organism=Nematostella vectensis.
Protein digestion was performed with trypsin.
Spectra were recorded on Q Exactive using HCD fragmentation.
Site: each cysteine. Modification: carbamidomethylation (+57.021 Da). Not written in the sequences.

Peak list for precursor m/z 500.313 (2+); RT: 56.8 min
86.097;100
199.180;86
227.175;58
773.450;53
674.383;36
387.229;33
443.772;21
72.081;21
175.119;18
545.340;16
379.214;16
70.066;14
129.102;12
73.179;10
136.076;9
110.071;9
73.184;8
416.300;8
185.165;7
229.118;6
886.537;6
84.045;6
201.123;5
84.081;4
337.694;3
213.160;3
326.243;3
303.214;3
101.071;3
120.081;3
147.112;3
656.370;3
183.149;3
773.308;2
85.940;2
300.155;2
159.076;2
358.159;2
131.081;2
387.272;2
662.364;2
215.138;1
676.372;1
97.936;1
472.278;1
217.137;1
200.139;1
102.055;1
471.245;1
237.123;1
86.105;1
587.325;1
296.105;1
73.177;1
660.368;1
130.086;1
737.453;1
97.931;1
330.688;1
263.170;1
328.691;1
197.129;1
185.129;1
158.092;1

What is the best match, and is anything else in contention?
LLVEELKR
Conf.: confident

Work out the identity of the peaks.
175.119 [y1+] | 303.214 [y2+] | 416.300 [y3+] | 545.340 [y4+] | 674.383 [y5+] | 337.694 [y5++] | 773.450 [y6+] | 387.229 [y6++] | 886.537 [y7+] | 443.772 [y7++] | 227.175 [b2+] | 326.243 [b3+] | 158.092 [y1-NH3+] | 656.370 [y5-H2O+] | 328.691 [y5-H2O++] | 199.180 [a2+] | 185.165 [int. LV-CO] | 201.123 [int. VE-CO] | 213.160 [int. LV] | 229.118 [int. VE] | 358.159 [int. VEE] | 471.245 [int. LVEE] | 72.081 [immonium V] | 84.045 [immonium E-H2O] | 84.081 [immonium K-NH3] | 86.097 [immonium L/I] | 102.055 [immonium E]

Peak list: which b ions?
b2 and b3.

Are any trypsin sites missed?
Count: 1. Location: after K7.

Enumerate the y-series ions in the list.
y1, y2, y3, y4, y5, y6 and y7.